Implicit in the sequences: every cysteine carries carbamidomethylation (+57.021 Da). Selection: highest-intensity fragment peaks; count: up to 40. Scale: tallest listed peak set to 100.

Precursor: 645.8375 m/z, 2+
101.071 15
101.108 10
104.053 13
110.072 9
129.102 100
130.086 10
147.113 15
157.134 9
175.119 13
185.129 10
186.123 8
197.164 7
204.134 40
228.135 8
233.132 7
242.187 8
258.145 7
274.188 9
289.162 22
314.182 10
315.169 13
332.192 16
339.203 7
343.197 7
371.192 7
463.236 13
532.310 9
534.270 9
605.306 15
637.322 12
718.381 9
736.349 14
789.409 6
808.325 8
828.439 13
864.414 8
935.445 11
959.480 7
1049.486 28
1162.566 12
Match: KLNAQMAAMQGK
Chance of being right: 0.99
Competing matches: none in contention
Theoretical neutral mass: 1289.6584 Da
Backbone bonds with an ion: 11 of 11
Protein match: SCP-2 sterol transfer family protein (MXAN_2963, Q1D851)
Residues: 78-89
Species: Myxococcus xanthus
Neutral mass: 1289.660 Da
Annotated peaks: 101.071 imm(Q) | 101.108 a1+ | 104.053 imm(M) | 129.102 y1-H2O+ | 130.086 y1-NH3+ | 147.113 y1+ | 186.123 y2-H2O+ | 204.134 y2+ | 228.135 internal-LN | 242.187 b2+ | 314.182 y3-H2O+ | 315.169 y3-NH3+ | 332.192 y3+ | 339.203 b3-NH3+ | 463.236 y4+ | 534.270 y5+ | 605.306 y6+ | 637.322 prec-NH3++ | 736.349 y7+ | 828.439 b8+ | 864.414 y8+ | 935.445 y9+ | 959.480 b9+ | 1049.486 y10+ | 1162.566 y11+

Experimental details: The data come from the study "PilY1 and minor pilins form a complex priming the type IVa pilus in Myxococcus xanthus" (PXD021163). The sample originates from Myxococcus xanthus DK 1622. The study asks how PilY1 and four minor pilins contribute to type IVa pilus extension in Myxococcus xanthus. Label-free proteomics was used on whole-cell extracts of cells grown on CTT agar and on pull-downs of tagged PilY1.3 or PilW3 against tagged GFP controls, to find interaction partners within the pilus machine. The sample: strain: DK1622 derivative. The protein sample was treated with trypsin for digestion. The data come from Q Exactive.